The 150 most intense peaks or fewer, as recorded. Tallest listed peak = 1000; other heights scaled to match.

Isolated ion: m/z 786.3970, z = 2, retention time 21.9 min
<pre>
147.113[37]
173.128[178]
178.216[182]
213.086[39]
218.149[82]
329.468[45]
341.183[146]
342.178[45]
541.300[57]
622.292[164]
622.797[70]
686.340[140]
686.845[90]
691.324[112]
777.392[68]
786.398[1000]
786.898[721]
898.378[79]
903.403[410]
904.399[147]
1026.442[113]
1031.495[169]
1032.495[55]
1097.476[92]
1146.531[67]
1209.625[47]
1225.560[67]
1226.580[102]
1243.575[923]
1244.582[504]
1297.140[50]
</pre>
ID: SLKPDKPDSEEQAK 99%
Modified residues: none | Molecular formula: C66H110N18O26 | Precursor mass error: -2.8 ppm | Intensity explained: 89% | Bond coverage: 9 of 13 | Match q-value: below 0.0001 | Species: Homo sapiens | Precursor neutral mass: 1570.779 Da | Residues the ladder does not order: S1-L2, P7-D8, S9-E11
Explained peaks: 147.11 -> y_1, 173.13 -> a_2, 213.09 -> int. PD, 218.15 -> y_2, 341.18 -> int. KPD, 541.30 -> b_5, 622.29 -> y_11^2, 622.80 -> y_11^2 M+1, 686.34 -> y_12^2, 686.85 -> y_12^2 M+1, 691.32 -> y_6, 777.39 -> precursor-H2O^2, 786.40 -> precursor^2, 786.90 -> precursor^2 M+1, 903.40 -> y_8, 904.40 -> y_8 M+1, 1031.50 -> y_9, 1032.50 -> y_9 M+1, 1146.53 -> y_10, 1225.56 -> y_11-H2O, 1226.58 -> b_11, 1243.58 -> y_11, 1244.58 -> y_11 M+1

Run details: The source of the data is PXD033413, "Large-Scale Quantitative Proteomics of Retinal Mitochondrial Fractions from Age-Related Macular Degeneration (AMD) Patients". The sample analysed here came from Homo sapiens. Sample details: material: retinal pigment epithelium, organelle-enriched fraction; clinical group: early AMD (Minnesota Grading System stage 2). The enzyme used for digestion was trypsin. Spectra from Orbitrap Fusion Lumos.